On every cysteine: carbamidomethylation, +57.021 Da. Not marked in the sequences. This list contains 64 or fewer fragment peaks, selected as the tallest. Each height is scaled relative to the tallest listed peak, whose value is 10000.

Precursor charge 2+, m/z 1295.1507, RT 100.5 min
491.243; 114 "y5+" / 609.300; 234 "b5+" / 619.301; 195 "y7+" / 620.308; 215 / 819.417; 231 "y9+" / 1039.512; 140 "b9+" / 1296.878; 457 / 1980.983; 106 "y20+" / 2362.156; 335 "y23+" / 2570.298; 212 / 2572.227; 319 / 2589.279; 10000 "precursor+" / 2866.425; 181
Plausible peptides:
* NIFFSPFSVSMALSELSLGAGGETK (strong, 90%)
Precursor error: +1.4 ppm | Intensity explained: 89% | Bond coverage: 6 of 24 | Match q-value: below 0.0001 | Measured neutral mass: 2588.287 Da

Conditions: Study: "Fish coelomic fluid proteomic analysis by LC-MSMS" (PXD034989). Protein digestion was performed with trypsin. Measurements were performed with timsTOF Pro as the instrument.